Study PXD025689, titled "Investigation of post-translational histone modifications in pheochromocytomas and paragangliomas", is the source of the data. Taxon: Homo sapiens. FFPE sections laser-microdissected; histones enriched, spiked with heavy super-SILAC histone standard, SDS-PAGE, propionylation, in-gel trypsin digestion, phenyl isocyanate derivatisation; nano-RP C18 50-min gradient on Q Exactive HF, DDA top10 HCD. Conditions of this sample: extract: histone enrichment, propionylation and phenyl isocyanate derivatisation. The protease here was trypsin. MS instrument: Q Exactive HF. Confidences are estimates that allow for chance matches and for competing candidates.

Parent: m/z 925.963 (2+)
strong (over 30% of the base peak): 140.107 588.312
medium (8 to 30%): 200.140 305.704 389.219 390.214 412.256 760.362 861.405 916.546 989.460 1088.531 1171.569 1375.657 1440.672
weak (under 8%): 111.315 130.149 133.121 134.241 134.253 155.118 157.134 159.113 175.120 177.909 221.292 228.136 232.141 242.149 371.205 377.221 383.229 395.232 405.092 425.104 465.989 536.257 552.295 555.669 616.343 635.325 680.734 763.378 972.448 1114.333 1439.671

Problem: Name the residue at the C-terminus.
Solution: Arginine, R.

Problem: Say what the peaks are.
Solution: 175.120 y1+, 200.140 a2+, 228.136 b2+, 232.141 y2+, 242.149 int. K[Propionyl]G, 389.219 int. K[Propionyl]GF, 390.214 y4+, 395.232 b3-NH3+, 412.256 b3+, 536.257 y11-NH3++, 588.312 y6+, 616.343 b5+, 760.362 y8+, 763.378 b6+, 861.405 y9+, 972.448 y10-NH3+, 989.460 y10+, 1088.531 y11+, 1171.569 y12-CH4SO+, 1375.657 y14-CH4SO+, 1439.671 y14+, 1440.672 y14+ 13C

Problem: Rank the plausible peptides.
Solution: NIK[Propionyl]GFM[Oxidation]VQTGDPTGTGR - fairly confident

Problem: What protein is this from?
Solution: Peptidyl-prolyl cis-trans isomerase-like 3 (PPIL3, Q9H2H8), residues 45 to 61.

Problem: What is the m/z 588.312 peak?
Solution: It is y6+ at m/z 588.312: the last 6 residues (PTGTGR), charge 1+.